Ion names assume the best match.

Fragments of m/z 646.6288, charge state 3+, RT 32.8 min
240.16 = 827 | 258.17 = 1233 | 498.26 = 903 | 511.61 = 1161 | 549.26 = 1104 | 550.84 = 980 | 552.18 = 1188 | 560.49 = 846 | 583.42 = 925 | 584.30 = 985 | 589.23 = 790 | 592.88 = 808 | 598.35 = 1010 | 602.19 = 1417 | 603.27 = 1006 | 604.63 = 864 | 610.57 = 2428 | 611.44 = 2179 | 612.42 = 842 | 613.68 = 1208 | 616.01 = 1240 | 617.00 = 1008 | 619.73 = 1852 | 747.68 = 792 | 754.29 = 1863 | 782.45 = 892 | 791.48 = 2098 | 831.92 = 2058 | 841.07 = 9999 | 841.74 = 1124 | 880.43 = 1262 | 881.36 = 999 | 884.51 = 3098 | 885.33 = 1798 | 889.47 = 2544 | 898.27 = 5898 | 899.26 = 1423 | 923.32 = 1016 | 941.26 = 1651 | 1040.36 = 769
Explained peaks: y4 (552.18), y6 +DS (754.29), y8 +GS (898.27), y14^2 (747.68), y15^2 +S (791.48), y17^2 +SV (884.51), b2 +(cam)-LS (258.17), b9 (941.26), b10 +V (1040.36), b11^2 +G (549.26), b12^2 +S (592.88), y15-H2O^2 (782.45), b9-H2O (923.32), y16^2 or y7 (841.07), y8 iso1 (899.26)
Candidate: (cam)-LSVSGHTDSVGSDSYNQK, probability 85%
Modifications: carbamidomethylation on the N-terminus
Formula: C79H124N24O33
Mass error: -6.0 ppm
Explained intensity: 51%
Cleavages seen: 9 of 17
Neutral mass: 1936.865 Da
Order not fixed by the main ion series: G5-S9, D13-S14, Y15-K18

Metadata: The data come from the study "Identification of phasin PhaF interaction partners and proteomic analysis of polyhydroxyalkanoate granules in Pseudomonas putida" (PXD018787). The sample was sourced from Pseudomonas putida KT2440. Experimental condition: strain: KT2440; material: PHA granules; medium: M63 nitrogen-limited minimal medium with 15 mM sodium octanoate; time: 24 hours; extract: glycerol gradient granule isolation. Digestion of the proteins employed trypsin. Run on LTQ Orbitrap Velos, fragmented with CID. Low-resolution MS/MS; allow 0.5 m/z on fragment masses.